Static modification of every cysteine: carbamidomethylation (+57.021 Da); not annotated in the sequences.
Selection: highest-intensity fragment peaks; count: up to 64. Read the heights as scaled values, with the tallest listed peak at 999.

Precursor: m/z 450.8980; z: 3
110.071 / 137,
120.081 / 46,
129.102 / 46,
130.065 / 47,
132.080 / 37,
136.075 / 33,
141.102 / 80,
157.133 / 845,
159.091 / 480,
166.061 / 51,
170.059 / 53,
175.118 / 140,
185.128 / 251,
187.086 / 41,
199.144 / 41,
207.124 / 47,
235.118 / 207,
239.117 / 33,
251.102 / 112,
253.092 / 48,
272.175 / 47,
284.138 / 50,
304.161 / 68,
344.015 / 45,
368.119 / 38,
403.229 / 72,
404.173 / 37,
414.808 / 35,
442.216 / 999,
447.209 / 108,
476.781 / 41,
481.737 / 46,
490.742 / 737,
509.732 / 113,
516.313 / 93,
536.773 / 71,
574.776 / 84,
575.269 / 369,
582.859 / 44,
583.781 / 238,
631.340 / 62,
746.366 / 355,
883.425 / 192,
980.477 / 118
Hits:
* ALWPHDDLVER (confident)
Modified residues: none | Chemical formula: C61H91N17O18 | Calculated monoisotopic mass: 1349.6728 Da | Error: -0.5 ppm | Bond coverage: 9 of 10 | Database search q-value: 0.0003 | Precursor neutral mass: 1349.672 Da
Identified fragments: 110.071 is immonium H, 157.133 is a2, 159.091 is immonium W, 175.118 is y1, 185.128 is b2, 207.124 is int(PH-CO), 235.118 is int(PH), 253.092 is int(HD), 284.138 is int(WP), 304.161 is y2, 368.119 is int(HDD), 403.229 is y3, 442.216 is y7++, 481.737 is y8-H2O++, 490.742 is y8++, 516.313 is y4, 574.776 is y9-H2O++, 575.269 is y9-NH3++, 583.781 is y9++, 631.340 is y5, 746.366 is y6, 883.425 is y7, 980.477 is y8

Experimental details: Sample conditions: material: biological traces on historical clothing; extract: SDS-PAGE single band, trypsin digest. The protein sample was treated with trypsin for digestion. What were the spectra measured on? Orbitrap Astral.